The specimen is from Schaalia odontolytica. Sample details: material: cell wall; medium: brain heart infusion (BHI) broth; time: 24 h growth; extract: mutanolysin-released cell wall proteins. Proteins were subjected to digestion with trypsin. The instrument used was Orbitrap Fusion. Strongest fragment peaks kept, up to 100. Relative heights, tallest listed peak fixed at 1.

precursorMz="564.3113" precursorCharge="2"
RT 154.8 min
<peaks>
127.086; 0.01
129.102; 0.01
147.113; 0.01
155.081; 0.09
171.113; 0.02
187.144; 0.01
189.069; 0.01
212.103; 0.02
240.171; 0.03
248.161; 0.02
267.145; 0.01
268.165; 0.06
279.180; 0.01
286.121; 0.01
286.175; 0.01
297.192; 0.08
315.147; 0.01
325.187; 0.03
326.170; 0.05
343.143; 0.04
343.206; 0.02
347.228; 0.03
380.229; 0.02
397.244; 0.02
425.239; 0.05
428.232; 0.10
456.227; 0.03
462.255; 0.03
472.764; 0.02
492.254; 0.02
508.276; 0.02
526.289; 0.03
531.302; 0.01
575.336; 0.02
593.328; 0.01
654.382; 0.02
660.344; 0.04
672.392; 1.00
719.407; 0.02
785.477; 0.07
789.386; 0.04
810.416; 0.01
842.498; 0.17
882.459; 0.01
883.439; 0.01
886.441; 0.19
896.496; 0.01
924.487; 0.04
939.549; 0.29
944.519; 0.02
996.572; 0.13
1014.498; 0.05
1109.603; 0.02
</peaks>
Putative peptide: MGPGIPLDVTK, probability 99%
Modified residues: none | Molecular formula: C50H86N12O15S | Monoisotopic mass: 1126.6056 Da | Explained intensity: 76% | Cleavages seen: 10 of 10 | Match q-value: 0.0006 | From protein: Large ribosomal subunit protein uL1 (rplA, A0A857AAS6) | Position in protein: 218-228 | Specificity: one end was not made by the enzyme
Explained peaks:
* 147.113 = y1 +K
* 248.161 = y2 +T
* 347.228 = y3 +V
* 462.255 = y4 +D
* 575.336 = y5 +L
* 672.392 = y6 +P
* 785.477 = y7 +I
* 842.498 = y8 +G
* 939.549 = y9 +P
* 996.572 = y10 +G
* 189.069 = b2 +MG
* 286.121 = b3 +P
* 343.143 = b4 +G
* 456.227 = b5 +I
* 129.102 = y1-18
* 654.382 = y6-18
* 315.147 = a4
* 428.232 = a5
* 127.086 = internal GP-28
* 155.081 = internal GP
* 171.113 = internal GI
* 212.103 = internal GPG
* 268.165 = internal PGI
* 325.187 = internal GPGI
* 326.170 = internal PLD
* 425.239 = internal PLDV
* 526.289 = internal PLDVT
* 593.328 = internal PGIPLD